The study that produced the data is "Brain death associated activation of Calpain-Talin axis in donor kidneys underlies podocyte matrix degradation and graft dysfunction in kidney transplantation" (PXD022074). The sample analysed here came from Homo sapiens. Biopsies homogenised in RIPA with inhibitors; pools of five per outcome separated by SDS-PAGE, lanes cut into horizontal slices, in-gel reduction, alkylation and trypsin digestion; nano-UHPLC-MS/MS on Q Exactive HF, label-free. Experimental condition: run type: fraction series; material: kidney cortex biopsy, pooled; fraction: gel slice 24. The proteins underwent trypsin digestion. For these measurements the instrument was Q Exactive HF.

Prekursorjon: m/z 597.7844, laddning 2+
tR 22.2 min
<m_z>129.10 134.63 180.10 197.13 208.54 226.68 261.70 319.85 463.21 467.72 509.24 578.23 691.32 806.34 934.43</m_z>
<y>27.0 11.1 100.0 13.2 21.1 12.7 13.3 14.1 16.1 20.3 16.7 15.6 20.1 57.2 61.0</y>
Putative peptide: IM(ox)KDLDQC(cam)R
Conf.: firm
Modifications: oxidation on M2 and carbamidomethylation on C8
Chemical formula: C47H83N15O17S2
Calculated mass: 1193.5533 Da
Error: +0.8 ppm
Explained intensity: 49%
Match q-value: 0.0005
Protein match: Protein S100-A10 (S100A10, P60903)
Precursor neutral mass: 1193.554 Da
Peak assignments: 197.13 [b2-CH4SO], 463.21 [y3], 467.72 [y7++], 578.23 [y4], 691.32 [y5], 806.34 [y6], 934.43 [y7]